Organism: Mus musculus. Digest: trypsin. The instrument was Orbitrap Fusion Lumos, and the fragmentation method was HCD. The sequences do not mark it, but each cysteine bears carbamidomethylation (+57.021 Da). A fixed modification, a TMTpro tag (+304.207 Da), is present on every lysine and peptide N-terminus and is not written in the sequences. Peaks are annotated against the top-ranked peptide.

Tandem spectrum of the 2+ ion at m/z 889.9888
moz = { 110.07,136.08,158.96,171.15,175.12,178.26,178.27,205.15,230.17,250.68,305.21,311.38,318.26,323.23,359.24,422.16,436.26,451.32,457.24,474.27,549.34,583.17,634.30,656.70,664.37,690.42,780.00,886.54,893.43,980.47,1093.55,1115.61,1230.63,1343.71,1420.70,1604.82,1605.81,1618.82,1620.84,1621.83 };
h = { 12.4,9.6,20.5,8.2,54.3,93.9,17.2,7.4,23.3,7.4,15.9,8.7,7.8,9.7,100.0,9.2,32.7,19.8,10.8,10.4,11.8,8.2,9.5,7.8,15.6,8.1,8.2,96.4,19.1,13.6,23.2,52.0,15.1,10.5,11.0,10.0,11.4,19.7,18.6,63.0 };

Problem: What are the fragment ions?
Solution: 175.12 [y1], 359.24 [y3], 474.27 [y4], 886.54 [y8], 1115.61 [y10], 1230.63 [y11], 1343.71 [y12], 436.26 [b1], 549.34 [b2], 664.37 [b3], 893.43 [b5], 980.47 [b6], 1093.55 [b7], 457.24 [y4-NH3], 305.21 [cleaved tag]

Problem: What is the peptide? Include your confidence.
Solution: MLDNDSILVDAIR 0.99